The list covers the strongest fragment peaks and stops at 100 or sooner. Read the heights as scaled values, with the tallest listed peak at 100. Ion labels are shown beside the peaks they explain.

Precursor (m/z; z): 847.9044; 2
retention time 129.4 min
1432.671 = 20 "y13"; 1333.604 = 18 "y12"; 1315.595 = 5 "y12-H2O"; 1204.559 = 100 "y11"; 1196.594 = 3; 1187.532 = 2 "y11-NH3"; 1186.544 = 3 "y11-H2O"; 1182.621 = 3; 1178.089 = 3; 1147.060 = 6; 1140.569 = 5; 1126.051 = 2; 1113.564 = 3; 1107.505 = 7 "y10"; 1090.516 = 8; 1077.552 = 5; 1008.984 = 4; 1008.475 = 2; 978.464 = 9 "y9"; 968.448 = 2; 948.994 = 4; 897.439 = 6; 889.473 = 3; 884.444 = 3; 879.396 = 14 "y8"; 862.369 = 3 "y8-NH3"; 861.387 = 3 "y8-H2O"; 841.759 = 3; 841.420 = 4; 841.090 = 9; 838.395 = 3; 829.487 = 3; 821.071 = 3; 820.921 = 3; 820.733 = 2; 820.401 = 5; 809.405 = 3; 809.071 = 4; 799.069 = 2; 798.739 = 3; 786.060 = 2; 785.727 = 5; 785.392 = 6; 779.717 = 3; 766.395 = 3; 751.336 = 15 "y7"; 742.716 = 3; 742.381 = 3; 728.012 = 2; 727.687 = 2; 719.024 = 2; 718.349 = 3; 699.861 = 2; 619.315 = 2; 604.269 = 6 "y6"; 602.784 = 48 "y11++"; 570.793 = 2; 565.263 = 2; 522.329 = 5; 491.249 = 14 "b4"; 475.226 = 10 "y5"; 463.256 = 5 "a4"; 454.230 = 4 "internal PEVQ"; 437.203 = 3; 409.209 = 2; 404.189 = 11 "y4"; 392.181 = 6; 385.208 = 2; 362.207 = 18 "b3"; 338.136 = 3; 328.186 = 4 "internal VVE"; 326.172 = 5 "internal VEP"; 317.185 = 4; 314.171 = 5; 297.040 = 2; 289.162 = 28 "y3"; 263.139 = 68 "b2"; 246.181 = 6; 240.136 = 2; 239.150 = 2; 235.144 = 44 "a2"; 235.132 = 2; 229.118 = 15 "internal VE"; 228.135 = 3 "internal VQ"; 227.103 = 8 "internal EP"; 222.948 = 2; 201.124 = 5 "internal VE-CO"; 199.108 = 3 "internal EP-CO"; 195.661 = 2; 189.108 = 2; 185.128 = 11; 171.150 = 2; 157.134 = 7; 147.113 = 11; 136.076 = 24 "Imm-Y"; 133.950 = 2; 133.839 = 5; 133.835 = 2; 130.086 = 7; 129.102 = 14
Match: YVVEPEVQFEAN(+0.98)GGR
How sure: very strong
Elemental formula: C75H111N19O26
Monoisotopic mass: 1693.7948 Da
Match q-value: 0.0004
Source protein: UDP-glucose:glycoprotein glucosyltransferase (Uggt, Q09332)
Observed mass: 1693.794 Da
Stretches of unproven order: Y1-V2, G13-R15

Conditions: Sample source (organism): Drosophila melanogaster. Sample conditions: strain: S2R+; material: cells; genotype: control knockdown (lacZ dsRNA). Protein cleavage by trypsin. Acquisition: HCD on Q Exactive Plus.